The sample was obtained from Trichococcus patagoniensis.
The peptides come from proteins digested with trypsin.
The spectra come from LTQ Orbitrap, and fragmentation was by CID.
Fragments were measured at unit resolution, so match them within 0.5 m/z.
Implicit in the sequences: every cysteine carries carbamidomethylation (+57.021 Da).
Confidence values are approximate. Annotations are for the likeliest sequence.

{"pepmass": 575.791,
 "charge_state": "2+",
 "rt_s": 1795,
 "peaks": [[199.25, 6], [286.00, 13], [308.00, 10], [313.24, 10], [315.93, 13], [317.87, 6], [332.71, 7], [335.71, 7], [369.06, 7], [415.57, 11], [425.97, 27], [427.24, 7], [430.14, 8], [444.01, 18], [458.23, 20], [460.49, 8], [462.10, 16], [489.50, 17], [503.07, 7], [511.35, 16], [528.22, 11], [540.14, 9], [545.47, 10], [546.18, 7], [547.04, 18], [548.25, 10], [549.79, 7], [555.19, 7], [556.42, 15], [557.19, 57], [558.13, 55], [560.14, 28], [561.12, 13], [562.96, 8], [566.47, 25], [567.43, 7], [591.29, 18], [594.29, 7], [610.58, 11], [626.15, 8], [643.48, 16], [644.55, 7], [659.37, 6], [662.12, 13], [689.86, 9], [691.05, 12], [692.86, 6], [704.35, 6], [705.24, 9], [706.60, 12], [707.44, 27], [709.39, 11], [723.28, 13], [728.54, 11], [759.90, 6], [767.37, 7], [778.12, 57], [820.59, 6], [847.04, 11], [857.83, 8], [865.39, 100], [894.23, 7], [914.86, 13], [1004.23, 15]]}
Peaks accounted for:
286.00  b3
425.97  b5-H2O
444.01  b5
560.14  y5
561.12  y5 isotope
566.47  p-H2O^2
591.29  b6
662.12  b7
707.44  y6
778.12  y7
865.39  y8
1004.23  b10
Match: DGLSAFADVQK, 0.99
Chemical formula: C50H79N13O18 | Matched intensity: 37% | Backbone bonds with an ion: 6 of 10 | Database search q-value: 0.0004 | Source protein: Glycerol dehydrogenase (C8U37_10421, A0A2T5INH3) | Protein positions: 212-222 | Protein's organism: Trichococcus patagoniensis | Stretches of unproven order: D1-L3, D8-Q10